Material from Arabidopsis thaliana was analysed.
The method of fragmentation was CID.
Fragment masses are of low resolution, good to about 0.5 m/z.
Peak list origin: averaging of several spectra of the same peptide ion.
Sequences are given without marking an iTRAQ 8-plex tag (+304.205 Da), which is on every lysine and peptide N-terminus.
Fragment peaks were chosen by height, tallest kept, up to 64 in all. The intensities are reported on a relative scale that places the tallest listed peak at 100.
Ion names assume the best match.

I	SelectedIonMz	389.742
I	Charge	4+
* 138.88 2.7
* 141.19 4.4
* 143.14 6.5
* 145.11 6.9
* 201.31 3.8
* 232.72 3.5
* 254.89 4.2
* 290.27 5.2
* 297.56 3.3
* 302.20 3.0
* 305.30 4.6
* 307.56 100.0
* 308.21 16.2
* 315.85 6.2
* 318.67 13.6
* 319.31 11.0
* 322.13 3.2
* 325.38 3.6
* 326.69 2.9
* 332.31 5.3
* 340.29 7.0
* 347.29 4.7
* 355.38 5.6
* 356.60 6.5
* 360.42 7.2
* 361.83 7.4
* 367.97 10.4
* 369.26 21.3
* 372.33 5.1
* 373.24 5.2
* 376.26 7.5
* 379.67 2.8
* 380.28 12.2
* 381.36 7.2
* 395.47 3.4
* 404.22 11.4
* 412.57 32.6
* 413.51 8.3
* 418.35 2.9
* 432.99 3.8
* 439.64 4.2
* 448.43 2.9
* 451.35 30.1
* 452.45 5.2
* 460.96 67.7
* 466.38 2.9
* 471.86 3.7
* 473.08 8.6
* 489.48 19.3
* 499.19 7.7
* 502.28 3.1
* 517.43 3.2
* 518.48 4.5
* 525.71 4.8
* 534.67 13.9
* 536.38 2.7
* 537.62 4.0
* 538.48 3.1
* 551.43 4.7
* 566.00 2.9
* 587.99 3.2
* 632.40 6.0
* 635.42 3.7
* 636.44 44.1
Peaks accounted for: y1 +K = 451.35 | y4++ +PFQ = 412.57 | y5++ +P = 460.96 | y6++ +F = 534.67 | b1 +A = 376.26 | b3 +LF = 636.44 | b6++ or b2 = 489.48 | y1 isotope = 452.45
Sequences that fit:
#1 ALFPPFQK: confident, 99%
PTMs: only the fixed ones
Chemical formula: C62[13C]14H118N16[15N]2O16
Bonds covered: 5 of 7
Protein match: Protochlorophyllide reductase B, chloroplastic (PORB, P21218)
Species: Arabidopsis thaliana